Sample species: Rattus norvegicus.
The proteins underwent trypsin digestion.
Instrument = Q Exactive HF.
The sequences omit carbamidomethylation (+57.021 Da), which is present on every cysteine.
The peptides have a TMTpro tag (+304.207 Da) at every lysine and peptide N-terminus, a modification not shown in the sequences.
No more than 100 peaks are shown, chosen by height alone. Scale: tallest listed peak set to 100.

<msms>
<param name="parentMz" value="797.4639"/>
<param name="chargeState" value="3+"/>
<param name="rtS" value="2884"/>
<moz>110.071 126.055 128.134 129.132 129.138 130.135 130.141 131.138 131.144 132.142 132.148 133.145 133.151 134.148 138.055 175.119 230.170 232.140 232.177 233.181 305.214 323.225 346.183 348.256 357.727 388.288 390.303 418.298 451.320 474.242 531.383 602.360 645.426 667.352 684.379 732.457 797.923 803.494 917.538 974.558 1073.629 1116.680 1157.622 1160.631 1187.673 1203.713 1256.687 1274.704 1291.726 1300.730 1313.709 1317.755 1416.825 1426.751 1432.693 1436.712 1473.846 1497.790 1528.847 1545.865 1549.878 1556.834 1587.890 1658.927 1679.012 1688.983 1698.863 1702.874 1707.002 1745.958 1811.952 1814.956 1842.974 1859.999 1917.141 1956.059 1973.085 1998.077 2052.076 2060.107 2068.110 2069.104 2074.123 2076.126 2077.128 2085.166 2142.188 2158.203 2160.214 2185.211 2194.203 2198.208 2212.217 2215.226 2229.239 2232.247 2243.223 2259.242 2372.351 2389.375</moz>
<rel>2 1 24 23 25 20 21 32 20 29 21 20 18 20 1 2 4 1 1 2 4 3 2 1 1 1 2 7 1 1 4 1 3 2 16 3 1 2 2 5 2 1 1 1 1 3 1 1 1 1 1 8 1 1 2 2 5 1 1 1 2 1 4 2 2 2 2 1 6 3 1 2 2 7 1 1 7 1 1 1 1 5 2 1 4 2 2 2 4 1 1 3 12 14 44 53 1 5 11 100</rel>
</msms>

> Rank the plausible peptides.
LINSANGVNSKPLQNGR
Estimated confidence: very strong, 99%

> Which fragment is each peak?
131.138 is reporter, 132.142 is reporter, 129.138 is reporter, 128.134 is reporter, 129.132 is reporter, 132.148 is reporter, 130.141 is reporter, 134.148 is reporter, 130.135 is reporter, 131.144 is reporter, 133.145 is reporter, 133.151 is reporter, 684.379 is y6, 1317.755 is y9, 418.298 is b1, 1859.999 is y15, 1973.085 is y16, 1707.002 is b11, 974.558 is b7, 1473.846 is y11, 1587.890 is y12, 305.214 is tag ion, 531.383 is b2, 1745.958 is y14, 732.457 is b4, 645.426 is b3, 1203.713 is y8, 803.494 is b5, 390.303 is a1, 1658.927 is y13, 917.538 is b6, 175.119 is y1, 1073.629 is b8, 1688.983 is b11-H2O, 667.352 is y6-NH3, 1679.012 is a11, 1842.974 is y15-NH3, 346.183 is y3, 474.242 is y4, 1187.673 is b9, 1300.730 is y9-NH3, 602.360 is y8++, 232.140 is y2, 1956.059 is y16-NH3, 1416.825 is y10, 1917.141 is b13, 1256.687 is b10-H2O, 1116.680 is y7, 1274.704 is b10

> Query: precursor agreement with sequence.
Expected m/z 797.4635; deviation +0.5 ppm.

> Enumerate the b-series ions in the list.
b1, b2, b3, b4, b5, b6, b7, b8, b9, b10, b11 and b13.

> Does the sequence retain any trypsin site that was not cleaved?
No missed sites.

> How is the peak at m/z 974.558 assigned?
The peak at m/z 974.558 is b7: the first 7 residues (LINSANG), charge 1+.